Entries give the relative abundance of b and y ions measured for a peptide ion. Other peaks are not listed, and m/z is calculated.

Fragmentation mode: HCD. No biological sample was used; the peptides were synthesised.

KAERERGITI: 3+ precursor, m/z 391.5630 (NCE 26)
132.102 | 8 <y_1>
233.150 | 4 <y_2>
243.145 | 1 <b_4++>
414.228 | 1 <b_7++>
422.754 | 2 <y_7++>
470.770 | 3 <b_8++>
485.283 | 1 <b_4>
487.275 | 9 <y_8++>
521.294 | 11 <b_9++>
522.793 | 100 <y_9++>
559.356 | 1 <y_5>
688.399 | 1 <y_6>

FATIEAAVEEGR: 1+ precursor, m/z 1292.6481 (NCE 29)
175.119 | 30 <y_1>
232.140 | 85 <y_2>
320.160 | 6 <b_3>
361.183 | 82 <y_3>
490.226 | 16 <y_4>
562.287 | 5 <b_5>
589.294 | 14 <y_5>
633.324 | 16 <b_6>
660.331 | 13 <y_6>
704.361 | 29 <b_7>
731.368 | 100 <y_7>
803.430 | 17 <b_8>
860.411 | 9 <y_8>
932.472 | 9 <b_9>
973.495 | 8 <y_9>
1061.515 | 6 <b_10>
1074.543 | 7 <y_10>

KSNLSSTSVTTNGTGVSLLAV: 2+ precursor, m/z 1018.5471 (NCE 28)
118.086 | 11 <y_1>
189.123 | 16 <y_2>
443.261 | 22 <b_4>
530.293 | 19 <b_5>
617.325 | 17 <b_6>
689.844 | 36 <b_14++>
718.355 | 67 <b_15++>
718.373 | 67 <b_7>
767.889 | 48 <b_16++>
811.405 | 63 <b_17++>
867.947 | 24 <b_18++>
904.473 | 100 <b_9>
960.008 | 44 <b_20++>
1005.521 | 50 <b_10>
1220.612 | 27 <b_12>
1378.681 | 17 <b_14>

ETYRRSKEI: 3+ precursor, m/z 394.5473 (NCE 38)
132.102 | 60 <y_1>
397.201 | 50 <b_6++>
461.249 | 100 <b_7++>
476.271 | 29 <y_4>
476.272 | 29 <y_7++>
525.770 | 26 <b_8++>
526.796 | 33 <y_8++>

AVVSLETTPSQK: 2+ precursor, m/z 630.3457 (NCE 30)
147.113 | 4 <y_1>
171.113 | 81 <b_2>
270.181 | 23 <b_3>
275.171 | 4 <y_2>
357.213 | 14 <b_4>
362.203 | 6 <y_3>
459.256 | 87 <y_4>
470.297 | 3 <b_5>
495.759 | 2 <y_9++>
545.293 | 5 <y_10++>
560.304 | 22 <y_5>
599.340 | 4 <b_6>
661.352 | 48 <y_6>
700.388 | 1 <b_7>
790.394 | 73 <y_7>
801.435 | 1 <b_8>
903.478 | 39 <y_8>
990.510 | 100 <y_9>
1089.579 | 40 <y_10>

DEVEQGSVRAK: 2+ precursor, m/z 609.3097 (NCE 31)
147.113 | 31 <y_1>
245.077 | 100 <b_2>
344.145 | 46 <b_3>
437.741 | 21 <y_8++>
473.188 | 19 <b_4>
487.275 | 60 <y_9++>
551.796 | 30 <y_10++>
617.373 | 67 <y_6>
745.432 | 57 <y_7>
874.474 | 76 <y_8>
973.543 | 16 <y_9>